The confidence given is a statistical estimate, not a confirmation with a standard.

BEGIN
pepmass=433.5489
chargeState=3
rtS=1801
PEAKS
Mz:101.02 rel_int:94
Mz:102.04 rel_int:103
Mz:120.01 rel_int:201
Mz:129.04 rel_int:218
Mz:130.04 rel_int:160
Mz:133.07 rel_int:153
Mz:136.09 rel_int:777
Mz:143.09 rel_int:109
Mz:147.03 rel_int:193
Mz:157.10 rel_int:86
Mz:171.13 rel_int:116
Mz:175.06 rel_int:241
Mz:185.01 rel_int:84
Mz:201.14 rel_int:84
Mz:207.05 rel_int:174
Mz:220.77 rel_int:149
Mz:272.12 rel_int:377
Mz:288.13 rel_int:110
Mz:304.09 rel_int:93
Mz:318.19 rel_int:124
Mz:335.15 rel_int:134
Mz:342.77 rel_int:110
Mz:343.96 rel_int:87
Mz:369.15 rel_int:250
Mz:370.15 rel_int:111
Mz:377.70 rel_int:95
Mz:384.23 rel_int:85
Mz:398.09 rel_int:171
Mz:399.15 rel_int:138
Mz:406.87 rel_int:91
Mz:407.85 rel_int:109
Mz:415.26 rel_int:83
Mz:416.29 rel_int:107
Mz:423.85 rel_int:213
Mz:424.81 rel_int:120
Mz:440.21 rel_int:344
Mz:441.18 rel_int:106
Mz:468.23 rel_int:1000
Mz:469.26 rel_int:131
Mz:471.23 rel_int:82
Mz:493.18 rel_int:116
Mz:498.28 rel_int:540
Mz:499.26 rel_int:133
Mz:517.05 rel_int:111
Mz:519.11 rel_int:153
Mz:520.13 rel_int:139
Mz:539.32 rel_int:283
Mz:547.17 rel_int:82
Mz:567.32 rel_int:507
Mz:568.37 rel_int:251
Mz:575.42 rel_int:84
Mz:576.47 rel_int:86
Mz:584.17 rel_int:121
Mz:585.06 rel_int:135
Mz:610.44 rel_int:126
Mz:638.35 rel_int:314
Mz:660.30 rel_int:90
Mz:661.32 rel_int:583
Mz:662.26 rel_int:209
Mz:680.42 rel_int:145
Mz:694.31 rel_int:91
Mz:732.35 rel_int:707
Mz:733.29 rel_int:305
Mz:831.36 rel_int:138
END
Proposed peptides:
1) RDPVVAYYC[+57.0215]R, near certain
Mods: carbamidomethylation on C9 | Calculated monoisotopic mass: 1297.6237 Da | Share of listed intensity explained: 56% | Cleavages seen: 8 of 9 | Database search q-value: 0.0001 | Protein's organism: Homo sapiens
Fragment annotation:
  136.09 imm(Y)
  157.10 y1-H2O
  175.06 y1
  272.12 b2
  335.15 y2
  369.15 b3
  416.29 y6^2+
  440.21 a4
  468.23 b4
  469.26 b4 isotope
  498.28 y3
  499.26 y3 isotope
  567.32 b5
  568.37 b5 isotope
  638.35 b6
  661.32 y4
  662.26 y4 isotope
  732.35 y5
  733.29 y5 isotope
  831.36 y6

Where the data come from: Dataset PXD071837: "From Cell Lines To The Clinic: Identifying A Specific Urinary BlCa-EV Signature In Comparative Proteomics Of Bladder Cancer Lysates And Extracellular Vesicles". Sample species: Homo sapiens. Proteins were proteolysed with trypsin. Measured on Orbitrap Eclipse (HCD). MS2 resolution: low (0.5 m/z tolerance).